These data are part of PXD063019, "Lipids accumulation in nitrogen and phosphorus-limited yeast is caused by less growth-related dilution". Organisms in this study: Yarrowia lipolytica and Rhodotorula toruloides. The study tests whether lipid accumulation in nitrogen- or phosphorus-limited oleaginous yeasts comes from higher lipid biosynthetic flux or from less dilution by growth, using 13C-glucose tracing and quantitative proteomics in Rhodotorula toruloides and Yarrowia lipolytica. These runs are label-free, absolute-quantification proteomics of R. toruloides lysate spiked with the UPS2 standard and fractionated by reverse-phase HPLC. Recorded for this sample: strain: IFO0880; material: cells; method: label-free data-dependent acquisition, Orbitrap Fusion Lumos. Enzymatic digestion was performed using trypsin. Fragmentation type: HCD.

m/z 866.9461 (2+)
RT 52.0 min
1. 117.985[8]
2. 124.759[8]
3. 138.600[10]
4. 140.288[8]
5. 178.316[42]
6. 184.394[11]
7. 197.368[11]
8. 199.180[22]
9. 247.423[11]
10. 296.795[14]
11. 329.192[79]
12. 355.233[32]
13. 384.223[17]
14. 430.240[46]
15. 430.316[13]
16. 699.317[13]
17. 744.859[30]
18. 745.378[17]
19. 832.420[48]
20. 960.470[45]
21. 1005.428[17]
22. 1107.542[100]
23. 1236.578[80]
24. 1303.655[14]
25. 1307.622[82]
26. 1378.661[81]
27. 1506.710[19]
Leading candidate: ILQAAEFQSSEVTPGR 0.99
Mods: none; Chemical formula: C75H121N21O26; Calculated monoisotopic mass: 1731.8792 Da; Precursor mass error: -0.9 ppm; Explained intensity: 81%; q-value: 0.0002; Neutral mass: 1731.878 Da; Order not shown by the fragments: S10-V12, P14-R16
Ion assignments:
- 329.192: y3 +PGR
- 430.240: y4 +T
- 745.378: y7 +SEV
- 832.420: y8 +S
- 960.470: y9 +Q
- 1107.542: y10 +F
- 1236.578: y11 +E
- 1307.622: y12 +A
- 1378.661: y13 +A
- 1506.710: y14 +Q
- 355.233: b3 +ILQ
- 1303.655: b12
- 744.859: y14-H2O^2
- 199.180: a2
- 384.223: internal LQAA